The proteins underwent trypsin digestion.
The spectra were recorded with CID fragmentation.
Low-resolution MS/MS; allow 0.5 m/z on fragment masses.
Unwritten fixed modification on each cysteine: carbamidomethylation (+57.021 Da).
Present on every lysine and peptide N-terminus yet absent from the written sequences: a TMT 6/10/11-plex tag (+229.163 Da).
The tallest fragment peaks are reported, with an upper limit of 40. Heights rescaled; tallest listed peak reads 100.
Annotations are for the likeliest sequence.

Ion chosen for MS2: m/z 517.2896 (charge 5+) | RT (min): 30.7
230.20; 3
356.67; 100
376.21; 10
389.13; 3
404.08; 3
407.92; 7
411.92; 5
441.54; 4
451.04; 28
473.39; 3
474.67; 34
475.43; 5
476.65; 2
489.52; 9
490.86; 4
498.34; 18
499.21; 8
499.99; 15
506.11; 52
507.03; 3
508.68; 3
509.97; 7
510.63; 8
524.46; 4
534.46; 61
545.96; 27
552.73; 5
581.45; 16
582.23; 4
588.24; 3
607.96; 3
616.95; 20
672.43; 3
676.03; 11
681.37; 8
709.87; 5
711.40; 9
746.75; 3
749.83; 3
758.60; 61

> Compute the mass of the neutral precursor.
Subtract 1.00728 from the m/z and multiply the result by 5: 2581.412 Da.

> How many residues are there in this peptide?
17 amino acid residues.

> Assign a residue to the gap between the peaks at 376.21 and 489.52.
The distance between the peaks is 113.31, which fits the residue mass of leucine or isoleucine (L/I), 113.08.

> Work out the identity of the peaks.
b5^2 at 534.46, y12^2 at 758.60, y12^3 at 506.11, b9^3 at 474.67, y7^2 at 545.96, y9^2 at 616.95, b10^3 at 498.34, y8^2 at 581.45, b8^2 at 676.03, y1 at 376.21, y2 at 489.52, b9^2 at 711.40, y6^2 at 510.63, y10^2 at 681.37, y11^2 at 709.87

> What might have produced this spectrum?
* LHDKDPGEAAATYEHIK 0.99

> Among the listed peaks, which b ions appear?
b5, b8, b9 and b10.

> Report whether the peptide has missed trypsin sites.
Yes: after K4 (1 in all).

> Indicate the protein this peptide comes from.
Dehydrogenase/reductase SDR family member 11 (Dhrs11, Q3U0B3, Mus musculus), residues 209 to 225.